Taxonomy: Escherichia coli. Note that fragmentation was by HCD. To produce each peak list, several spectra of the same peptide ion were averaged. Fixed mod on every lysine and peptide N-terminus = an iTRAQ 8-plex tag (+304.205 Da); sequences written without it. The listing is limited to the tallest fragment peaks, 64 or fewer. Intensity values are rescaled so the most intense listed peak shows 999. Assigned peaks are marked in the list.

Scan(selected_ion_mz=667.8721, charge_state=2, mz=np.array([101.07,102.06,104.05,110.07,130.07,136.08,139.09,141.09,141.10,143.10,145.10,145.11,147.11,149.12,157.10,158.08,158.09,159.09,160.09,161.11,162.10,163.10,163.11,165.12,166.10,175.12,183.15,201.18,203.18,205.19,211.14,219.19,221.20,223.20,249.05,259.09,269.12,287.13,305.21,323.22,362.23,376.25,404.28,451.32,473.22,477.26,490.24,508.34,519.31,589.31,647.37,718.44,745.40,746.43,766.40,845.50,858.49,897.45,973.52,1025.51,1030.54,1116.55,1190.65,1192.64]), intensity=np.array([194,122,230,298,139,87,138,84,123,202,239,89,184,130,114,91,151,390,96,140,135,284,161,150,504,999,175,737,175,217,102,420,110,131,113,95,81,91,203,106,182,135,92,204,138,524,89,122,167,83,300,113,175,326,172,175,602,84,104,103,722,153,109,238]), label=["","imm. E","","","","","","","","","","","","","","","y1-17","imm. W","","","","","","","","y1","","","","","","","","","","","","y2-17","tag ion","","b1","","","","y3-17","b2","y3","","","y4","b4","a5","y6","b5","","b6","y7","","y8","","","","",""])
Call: GDLGVVWER
Estimated confidence: confident, 99%
Formula: C53[13C]7H95N16[15N]O17; Intensity explained: 36%; Bonds covered: 7 of 8; Order not fixed by the main ion series: W7-E8